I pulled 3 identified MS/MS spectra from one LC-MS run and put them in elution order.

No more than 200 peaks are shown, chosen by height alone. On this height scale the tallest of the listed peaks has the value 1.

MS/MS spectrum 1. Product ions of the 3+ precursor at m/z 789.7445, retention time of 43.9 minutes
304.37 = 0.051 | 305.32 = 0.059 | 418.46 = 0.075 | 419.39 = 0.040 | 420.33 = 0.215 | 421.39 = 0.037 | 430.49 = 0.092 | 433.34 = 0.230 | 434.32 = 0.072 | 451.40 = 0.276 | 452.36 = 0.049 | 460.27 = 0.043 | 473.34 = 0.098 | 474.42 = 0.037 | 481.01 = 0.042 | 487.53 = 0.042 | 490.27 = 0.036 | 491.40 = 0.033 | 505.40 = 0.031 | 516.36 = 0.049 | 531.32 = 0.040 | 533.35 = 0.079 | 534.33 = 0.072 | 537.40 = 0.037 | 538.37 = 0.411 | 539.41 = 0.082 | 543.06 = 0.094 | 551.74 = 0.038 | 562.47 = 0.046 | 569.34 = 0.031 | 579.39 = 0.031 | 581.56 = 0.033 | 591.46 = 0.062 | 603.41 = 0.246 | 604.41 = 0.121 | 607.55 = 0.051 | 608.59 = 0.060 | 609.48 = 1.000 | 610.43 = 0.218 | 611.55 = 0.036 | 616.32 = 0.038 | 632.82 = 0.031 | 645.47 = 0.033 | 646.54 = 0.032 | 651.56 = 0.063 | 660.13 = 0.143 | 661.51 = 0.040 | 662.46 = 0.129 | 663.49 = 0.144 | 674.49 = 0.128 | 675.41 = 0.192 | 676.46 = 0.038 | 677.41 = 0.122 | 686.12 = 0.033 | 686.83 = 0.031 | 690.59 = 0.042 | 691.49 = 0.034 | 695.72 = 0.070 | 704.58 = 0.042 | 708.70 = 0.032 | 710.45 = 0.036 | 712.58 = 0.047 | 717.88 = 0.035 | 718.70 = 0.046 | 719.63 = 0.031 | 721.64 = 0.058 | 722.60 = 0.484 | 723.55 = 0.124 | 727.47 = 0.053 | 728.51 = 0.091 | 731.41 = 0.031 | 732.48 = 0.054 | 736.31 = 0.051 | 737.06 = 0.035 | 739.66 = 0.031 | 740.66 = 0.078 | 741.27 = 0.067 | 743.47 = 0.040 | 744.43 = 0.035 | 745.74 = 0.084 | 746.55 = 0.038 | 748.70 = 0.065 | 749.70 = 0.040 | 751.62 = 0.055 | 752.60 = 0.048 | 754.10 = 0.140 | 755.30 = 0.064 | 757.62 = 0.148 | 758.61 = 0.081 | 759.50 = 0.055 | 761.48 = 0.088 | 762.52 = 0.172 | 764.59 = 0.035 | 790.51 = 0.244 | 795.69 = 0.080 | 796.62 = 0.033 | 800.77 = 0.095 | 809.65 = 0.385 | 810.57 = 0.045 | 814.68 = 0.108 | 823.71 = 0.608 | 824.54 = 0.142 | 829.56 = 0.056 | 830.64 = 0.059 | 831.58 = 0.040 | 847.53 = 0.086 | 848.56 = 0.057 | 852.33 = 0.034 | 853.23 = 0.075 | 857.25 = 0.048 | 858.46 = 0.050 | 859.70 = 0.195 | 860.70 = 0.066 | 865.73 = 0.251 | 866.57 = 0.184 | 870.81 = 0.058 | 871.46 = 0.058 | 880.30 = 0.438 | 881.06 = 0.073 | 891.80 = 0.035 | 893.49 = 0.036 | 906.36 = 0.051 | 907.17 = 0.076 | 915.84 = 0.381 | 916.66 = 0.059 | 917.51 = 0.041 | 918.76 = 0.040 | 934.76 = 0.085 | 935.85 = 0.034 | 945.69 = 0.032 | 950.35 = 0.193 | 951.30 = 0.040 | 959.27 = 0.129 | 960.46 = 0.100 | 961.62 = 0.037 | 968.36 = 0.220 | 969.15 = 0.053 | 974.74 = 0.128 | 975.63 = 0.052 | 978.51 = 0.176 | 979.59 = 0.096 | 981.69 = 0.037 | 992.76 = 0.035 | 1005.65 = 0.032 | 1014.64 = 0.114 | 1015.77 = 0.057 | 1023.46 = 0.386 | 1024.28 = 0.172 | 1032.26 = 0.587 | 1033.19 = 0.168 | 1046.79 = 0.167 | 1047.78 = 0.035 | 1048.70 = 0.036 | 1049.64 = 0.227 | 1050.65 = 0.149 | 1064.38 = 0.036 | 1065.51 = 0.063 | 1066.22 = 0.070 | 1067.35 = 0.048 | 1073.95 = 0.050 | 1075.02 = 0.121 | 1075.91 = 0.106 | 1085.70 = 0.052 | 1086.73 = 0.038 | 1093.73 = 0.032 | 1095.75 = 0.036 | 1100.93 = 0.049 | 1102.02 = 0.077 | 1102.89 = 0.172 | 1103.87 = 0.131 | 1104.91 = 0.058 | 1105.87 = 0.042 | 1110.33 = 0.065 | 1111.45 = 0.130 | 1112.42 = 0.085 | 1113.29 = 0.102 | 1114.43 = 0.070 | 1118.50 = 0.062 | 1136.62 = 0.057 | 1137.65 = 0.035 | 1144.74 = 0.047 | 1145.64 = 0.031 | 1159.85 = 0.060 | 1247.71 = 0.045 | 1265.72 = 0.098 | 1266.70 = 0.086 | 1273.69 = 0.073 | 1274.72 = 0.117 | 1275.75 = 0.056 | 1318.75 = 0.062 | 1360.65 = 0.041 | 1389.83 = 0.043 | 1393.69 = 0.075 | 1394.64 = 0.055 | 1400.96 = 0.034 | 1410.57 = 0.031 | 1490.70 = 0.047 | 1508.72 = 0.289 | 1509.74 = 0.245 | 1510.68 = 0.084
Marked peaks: 451.40 y1, 538.37 y2, 609.48 y3, 722.60 y4, 859.70 y5, 430.49 y5^2+, 974.74 y6, 1102.89 y7, 1318.75 y9, 660.13 y9^2+, 1389.83 y10, 968.36 y15^2+, 663.49 b3, 978.51 b6, 1049.64 b7, 1136.62 b8, 1265.72 b9, 1393.69 b10, 1508.72 b11, 823.71 b12^2+, 880.30 b13^2+, 915.84 b14^2+, 761.48 b4-NH3, 847.53 b5-H2O, 814.68 b12-H2O^2+, 433.34 b1 or y1-H2O, 959.27 b15^2+ or y15-H2O^2+, 452.36 y1 13C, 539.41 y2 13C, 610.43 y3 13C, 723.55 y4 13C, 860.70 y5 13C, 975.63 y6 13C, 979.59 b6 13C, 1050.65 b7 13C, 1103.87 y7 13C, 1137.65 b8 13C, 1266.70 b9 13C, 1394.64 b10 13C, 1509.74 b11 13C
Likeliest peptide: [+304.2054]-QTEDSLASEQDHLASK[+304.2054]
Estimated confidence: almost certain
Modified residues: an iTRAQ 8-plex tag on the N-terminus and an iTRAQ 8-plex tag on K16
Formula: C85[13C]14H163N27[15N]2O37

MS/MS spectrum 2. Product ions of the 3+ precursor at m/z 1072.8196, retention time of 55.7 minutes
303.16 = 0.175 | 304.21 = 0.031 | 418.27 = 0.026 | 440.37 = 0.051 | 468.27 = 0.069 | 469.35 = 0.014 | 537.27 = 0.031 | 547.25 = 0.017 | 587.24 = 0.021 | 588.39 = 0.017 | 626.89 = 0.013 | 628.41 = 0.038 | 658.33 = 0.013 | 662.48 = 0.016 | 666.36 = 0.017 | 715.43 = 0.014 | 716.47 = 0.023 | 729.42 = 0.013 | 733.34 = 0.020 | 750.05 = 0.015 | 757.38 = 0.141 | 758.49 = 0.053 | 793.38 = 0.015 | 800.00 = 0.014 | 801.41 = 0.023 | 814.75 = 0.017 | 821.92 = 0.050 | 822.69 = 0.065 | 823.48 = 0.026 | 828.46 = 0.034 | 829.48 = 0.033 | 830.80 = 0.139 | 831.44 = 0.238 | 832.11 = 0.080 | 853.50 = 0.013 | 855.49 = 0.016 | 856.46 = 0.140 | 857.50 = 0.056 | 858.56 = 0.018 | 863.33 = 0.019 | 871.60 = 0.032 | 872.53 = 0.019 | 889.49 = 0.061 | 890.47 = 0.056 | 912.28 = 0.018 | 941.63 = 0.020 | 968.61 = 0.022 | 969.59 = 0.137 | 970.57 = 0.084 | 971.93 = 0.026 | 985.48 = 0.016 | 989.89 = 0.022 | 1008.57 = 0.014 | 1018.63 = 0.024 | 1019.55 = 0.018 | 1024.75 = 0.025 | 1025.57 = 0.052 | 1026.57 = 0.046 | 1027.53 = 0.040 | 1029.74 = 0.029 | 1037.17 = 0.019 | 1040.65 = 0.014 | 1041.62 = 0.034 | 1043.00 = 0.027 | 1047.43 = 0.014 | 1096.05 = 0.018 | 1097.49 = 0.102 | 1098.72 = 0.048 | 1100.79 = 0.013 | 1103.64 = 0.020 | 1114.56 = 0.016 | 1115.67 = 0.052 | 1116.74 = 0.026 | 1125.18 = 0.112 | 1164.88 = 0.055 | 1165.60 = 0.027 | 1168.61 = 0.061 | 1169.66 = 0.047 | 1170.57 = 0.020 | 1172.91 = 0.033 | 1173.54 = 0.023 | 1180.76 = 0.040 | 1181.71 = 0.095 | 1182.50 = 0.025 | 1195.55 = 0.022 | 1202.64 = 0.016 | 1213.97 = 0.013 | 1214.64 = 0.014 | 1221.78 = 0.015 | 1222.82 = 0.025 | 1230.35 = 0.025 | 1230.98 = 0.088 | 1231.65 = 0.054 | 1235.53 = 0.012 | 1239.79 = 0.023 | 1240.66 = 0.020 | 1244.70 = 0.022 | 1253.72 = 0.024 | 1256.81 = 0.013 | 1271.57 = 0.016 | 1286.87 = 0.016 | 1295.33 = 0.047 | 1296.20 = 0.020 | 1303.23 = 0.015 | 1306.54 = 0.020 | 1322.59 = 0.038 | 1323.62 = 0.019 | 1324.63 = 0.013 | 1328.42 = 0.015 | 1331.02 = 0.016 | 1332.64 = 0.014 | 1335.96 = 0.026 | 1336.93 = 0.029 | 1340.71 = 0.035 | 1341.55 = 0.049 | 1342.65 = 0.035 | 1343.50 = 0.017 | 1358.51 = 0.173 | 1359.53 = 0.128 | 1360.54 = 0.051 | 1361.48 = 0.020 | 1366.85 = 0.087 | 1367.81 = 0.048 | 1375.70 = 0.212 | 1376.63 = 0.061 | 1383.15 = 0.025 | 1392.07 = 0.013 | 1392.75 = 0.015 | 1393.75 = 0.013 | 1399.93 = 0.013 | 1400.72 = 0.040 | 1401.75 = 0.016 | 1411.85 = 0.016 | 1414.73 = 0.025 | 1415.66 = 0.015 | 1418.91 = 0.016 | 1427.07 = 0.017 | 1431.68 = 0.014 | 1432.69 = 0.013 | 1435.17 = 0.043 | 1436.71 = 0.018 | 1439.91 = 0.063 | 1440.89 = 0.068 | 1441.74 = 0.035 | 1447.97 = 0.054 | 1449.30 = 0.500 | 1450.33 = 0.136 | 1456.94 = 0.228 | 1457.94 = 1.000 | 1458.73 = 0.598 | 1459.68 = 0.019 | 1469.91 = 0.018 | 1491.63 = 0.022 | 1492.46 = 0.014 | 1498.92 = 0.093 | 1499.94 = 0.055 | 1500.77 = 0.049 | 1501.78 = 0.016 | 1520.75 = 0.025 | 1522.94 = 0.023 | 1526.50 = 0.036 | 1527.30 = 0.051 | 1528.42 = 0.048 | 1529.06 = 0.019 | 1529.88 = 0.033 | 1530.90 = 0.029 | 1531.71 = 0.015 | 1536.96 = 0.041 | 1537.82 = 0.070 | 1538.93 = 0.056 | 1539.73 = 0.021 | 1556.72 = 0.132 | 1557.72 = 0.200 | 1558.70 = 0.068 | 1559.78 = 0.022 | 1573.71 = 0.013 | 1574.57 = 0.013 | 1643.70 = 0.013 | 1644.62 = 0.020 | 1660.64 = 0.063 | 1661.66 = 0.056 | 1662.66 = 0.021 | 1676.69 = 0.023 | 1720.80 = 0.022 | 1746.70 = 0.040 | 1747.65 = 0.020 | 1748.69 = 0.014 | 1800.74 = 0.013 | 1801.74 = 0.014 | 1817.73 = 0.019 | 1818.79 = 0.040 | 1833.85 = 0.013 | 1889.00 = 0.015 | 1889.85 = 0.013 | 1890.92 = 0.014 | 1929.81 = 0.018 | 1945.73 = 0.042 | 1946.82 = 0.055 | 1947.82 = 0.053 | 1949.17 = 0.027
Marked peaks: 303.16 y2, 418.27 y3, 832.11 y6, 889.49 y7, 1660.64 y13, 830.80 y13^2+, 1230.98 y22^2+, 468.27 b1, 628.41 b2, 757.38 b3, 856.46 b4, 969.59 b5, 1097.49 b7, 1168.61 b8, 1340.71 b10, 1556.72 b12, 1457.94 b23^2+, 469.35 b1 13C, 758.49 b3 13C, 857.50 b4 13C, 970.57 b5 13C, 1169.66 b8 13C, 1661.66 y13 13C
Likeliest peptide: [+304.2054]-YC[+57.0215]EVLGAAATTDYNNNHEGREEDQR
Estimated confidence: almost certain
Modified residues: an iTRAQ 8-plex tag on the N-terminus and carbamidomethylation on C2
Formula: C125[13C]7H202N41[15N]O50S

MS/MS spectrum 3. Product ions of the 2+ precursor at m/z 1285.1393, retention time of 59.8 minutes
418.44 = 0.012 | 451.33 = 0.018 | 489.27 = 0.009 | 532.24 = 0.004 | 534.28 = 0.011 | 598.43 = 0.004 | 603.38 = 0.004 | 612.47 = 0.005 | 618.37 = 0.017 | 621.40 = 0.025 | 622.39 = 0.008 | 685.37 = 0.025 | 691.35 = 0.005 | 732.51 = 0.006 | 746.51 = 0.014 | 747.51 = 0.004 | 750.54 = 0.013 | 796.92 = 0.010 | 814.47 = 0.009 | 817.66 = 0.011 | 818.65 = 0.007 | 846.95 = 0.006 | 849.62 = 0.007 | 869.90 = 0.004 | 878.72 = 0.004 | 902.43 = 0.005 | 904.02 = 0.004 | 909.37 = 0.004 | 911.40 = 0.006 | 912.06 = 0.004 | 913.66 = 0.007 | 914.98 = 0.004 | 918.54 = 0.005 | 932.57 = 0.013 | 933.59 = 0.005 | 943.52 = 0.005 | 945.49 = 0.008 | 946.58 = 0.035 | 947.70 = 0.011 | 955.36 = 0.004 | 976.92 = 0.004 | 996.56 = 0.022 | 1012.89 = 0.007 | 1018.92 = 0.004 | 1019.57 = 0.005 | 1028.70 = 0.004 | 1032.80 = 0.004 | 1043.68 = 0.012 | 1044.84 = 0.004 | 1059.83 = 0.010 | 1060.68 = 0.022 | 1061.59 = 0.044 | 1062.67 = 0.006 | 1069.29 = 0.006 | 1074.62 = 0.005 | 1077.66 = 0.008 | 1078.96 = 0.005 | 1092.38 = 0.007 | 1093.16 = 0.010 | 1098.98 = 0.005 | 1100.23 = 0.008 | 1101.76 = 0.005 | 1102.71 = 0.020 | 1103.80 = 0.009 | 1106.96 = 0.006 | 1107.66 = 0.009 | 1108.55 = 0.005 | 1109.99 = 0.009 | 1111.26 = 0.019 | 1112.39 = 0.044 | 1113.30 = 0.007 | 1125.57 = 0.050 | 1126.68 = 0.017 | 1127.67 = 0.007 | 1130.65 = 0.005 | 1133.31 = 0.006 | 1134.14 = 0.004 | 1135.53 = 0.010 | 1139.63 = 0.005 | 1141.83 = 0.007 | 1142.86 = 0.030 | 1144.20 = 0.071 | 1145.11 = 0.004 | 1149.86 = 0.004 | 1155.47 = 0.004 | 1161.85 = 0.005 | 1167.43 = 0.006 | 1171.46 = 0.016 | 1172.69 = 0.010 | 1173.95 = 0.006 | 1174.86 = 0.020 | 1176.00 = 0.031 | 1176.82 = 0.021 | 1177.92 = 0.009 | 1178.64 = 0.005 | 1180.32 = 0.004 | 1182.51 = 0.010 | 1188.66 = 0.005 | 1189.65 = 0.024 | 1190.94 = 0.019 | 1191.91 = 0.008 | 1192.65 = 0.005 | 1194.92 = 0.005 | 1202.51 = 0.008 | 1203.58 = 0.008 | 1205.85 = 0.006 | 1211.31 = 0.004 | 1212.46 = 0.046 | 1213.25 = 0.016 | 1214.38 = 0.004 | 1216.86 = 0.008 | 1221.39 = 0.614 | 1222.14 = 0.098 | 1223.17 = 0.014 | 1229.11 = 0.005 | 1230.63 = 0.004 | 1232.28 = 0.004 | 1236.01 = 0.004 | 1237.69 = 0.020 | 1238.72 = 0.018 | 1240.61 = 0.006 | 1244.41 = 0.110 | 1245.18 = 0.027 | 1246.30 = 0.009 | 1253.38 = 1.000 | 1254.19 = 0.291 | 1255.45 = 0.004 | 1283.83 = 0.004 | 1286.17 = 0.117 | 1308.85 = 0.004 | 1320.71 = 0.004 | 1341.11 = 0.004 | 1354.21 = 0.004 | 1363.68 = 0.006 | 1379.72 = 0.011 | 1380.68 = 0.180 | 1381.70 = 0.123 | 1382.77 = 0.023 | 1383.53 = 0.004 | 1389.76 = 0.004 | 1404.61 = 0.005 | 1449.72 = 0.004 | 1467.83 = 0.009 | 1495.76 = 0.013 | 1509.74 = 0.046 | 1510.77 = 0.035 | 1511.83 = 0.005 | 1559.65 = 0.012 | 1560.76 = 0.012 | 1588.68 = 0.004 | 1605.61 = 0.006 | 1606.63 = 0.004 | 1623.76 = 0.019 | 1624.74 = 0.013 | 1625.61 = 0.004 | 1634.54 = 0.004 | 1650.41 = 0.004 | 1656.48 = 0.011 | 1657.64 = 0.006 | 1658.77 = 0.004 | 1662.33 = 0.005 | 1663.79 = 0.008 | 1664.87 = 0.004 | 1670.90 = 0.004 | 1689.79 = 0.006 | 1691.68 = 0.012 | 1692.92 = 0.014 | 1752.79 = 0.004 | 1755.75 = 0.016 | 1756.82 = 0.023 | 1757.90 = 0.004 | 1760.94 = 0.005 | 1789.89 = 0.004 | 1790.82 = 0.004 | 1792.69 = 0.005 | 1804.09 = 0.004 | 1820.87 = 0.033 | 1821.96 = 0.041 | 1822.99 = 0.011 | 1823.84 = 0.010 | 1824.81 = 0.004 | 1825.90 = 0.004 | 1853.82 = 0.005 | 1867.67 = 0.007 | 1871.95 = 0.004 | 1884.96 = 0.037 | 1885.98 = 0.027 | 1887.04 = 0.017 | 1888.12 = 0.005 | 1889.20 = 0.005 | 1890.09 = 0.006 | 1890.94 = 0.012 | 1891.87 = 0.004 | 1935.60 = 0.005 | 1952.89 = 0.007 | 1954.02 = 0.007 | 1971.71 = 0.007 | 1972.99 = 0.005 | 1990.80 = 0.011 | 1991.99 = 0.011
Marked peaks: 685.37 y3, 1060.68 y6, 1189.65 y7, 946.58 b6, 1380.68 b9, 1509.74 b10, 1884.96 b13, 1237.69 a8, 947.70 b6 13C, 1381.70 b9 13C, 1510.77 b10 13C, 1885.98 b13 13C
Likeliest peptide: [+304.2054]-LAEQAERYDEM[+15.9949]VESM[+15.9949]K[+304.2054]
Estimated confidence: highly likely
Modified residues: an iTRAQ 8-plex tag on the N-terminus, oxidation on M11, oxidation on M15 and an iTRAQ 8-plex tag on K16
Formula: C94[13C]14H177N27[15N]2O38S2

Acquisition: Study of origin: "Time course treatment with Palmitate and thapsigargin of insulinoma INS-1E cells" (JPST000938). Taxon: Rattus rattus. Conditions of this sample: material: INS-1E insulinoma cells; strain: INS-1E. Digestion enzyme: trypsin. These are CID spectra acquired on LTQ Orbitrap Velos. Low-resolution MS/MS; allow 0.5 m/z on fragment masses.